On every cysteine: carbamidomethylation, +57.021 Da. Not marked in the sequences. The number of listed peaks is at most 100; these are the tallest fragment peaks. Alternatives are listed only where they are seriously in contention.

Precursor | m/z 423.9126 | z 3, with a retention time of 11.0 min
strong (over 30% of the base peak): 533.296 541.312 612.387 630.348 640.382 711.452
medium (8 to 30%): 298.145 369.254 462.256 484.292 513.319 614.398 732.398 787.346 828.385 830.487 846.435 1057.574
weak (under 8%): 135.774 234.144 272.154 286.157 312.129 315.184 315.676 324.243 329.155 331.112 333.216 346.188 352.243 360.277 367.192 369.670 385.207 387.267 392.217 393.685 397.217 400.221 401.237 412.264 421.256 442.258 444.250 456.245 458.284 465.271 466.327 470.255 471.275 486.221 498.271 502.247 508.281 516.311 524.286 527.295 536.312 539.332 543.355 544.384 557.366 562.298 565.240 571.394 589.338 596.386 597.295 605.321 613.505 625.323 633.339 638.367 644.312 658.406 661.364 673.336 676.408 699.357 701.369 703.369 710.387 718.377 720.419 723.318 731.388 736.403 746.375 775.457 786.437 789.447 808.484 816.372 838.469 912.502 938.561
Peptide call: VIRN(+0.98)GVPAEVSK, high
Chemical formula: C55H96N16O18 | Error: +5.6 ppm | Explained intensity: 61% | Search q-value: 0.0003 | Precursor neutral mass: 1268.716 Da | Order not shown by the fragments: V1-I2
Peak labels: 234.144 [y2] | 315.676 [y6++] | 333.216 [y3] | 369.254 [b3] | 385.207 [y8-NH3++] | 444.250 [y4-H2O] | 462.256 [y4] | 484.292 [b4] | 513.319 [a5] | 524.286 [b5-NH3] | 533.296 [y5] | 541.312 [b5] | 562.298 [b11++] | 612.387 [a6] | 630.348 [y6] | 640.382 [b6] | 786.437 [y8] | 1057.574 [y10]

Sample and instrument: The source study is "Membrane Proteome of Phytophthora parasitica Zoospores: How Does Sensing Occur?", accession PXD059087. Taxon: Phytophthora nicotianae. Recorded for this sample: material: zoospore flagella membrane fraction; time: zoospore stage; medium: V8 liquid medium, then 2% water agar for 7 days, zoospores released in water; extract: membrane-enriched (Mem-PER), SDS-PAGE gel band in-gel tryptic digest. Digestion enzyme: trypsin. The instrument used was timsTOF Pro.